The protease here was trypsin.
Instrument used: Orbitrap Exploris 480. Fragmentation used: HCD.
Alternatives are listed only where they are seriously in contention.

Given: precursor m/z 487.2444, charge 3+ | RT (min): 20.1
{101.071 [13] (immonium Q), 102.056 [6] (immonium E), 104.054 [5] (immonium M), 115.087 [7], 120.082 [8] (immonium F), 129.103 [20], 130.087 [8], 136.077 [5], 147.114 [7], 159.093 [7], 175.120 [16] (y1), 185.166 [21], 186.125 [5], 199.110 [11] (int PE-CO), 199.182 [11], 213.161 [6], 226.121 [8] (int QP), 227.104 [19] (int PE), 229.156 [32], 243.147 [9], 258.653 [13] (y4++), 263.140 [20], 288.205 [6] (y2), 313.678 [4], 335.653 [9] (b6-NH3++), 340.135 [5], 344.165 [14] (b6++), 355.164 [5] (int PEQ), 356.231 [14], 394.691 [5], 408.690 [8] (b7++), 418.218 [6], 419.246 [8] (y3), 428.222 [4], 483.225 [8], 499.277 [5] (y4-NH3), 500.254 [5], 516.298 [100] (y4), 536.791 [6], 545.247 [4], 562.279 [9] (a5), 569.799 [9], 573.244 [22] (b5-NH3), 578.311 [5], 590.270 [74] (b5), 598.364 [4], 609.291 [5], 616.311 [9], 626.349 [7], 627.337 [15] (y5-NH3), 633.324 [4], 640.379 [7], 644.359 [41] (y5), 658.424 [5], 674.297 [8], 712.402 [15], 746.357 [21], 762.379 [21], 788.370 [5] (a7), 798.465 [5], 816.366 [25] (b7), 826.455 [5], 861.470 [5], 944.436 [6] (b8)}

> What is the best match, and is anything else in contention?
GDRFNPEQPMLR - 0.99

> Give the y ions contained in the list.
y1, y2, y3, y4 and y5.

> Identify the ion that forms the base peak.
m/z 516.298 is due to y4, that is, the last 4 residues (PMLR), charge 1+.